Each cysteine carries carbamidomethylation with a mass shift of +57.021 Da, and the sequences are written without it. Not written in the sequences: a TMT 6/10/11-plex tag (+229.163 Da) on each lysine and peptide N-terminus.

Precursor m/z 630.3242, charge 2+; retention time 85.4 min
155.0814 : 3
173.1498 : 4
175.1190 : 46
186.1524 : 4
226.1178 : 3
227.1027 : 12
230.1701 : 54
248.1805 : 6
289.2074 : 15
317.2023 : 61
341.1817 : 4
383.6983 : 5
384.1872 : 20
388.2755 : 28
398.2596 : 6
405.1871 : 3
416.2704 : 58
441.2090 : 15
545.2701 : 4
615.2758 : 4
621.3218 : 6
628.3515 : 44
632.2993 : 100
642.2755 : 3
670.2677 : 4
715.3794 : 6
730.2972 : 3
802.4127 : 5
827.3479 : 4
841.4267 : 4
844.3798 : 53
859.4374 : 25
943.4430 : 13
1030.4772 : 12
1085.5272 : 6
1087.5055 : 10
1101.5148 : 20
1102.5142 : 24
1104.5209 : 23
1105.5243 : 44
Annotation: {"int GP": 155.0814, "y1": 175.1190, "int PE": 227.1027, "whole tag": 230.1701, "a1": 289.2074, "b1": 317.2023, "y3-NH3": 384.1872, "a2": 388.2755, "b2-H2O": 398.2596, "b2": 416.2704, "y4-NH3": 441.2090, "y5": 545.2701, "y6-NH3": 615.2758, "prec-H2O 2+": 621.3218, "b4": 628.3515, "y6": 632.2993, "b5": 715.3794, "y7-NH3": 730.2972, "b6": 802.4127, "y8-NH3": 827.3479, "b7-H2O": 841.4267, "y8": 844.3798, "b7": 859.4374, "y9": 943.4430, "b9": 1085.5272}
Putative IDs:
  SVPDSSGPER, 0.99
Modified residues: only the fixed ones
Chemical formula: C49[13C]4H87N14[15N]O20
Theoretical neutral mass: 1258.6356 Da
Intensity explained: 78%
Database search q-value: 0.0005
Species: Homo sapiens
Neutral mass: 1258.634 Da

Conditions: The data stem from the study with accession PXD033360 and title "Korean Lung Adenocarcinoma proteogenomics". The sample is from Homo sapiens. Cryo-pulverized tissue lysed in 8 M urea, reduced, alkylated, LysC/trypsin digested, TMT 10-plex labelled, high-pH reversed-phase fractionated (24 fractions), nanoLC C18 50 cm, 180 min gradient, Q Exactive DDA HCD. Recorded for this sample: material: lung tissue; clinical group: never-smoker lung adenocarcinoma without EGFR or ALK alteration; extract: tryptic peptides, high-pH reversed-phase fraction, global proteome; fraction: 13. Proteins were proteolysed with trypsin. Acquisition details: instrument Q Exactive, fragmentation HCD.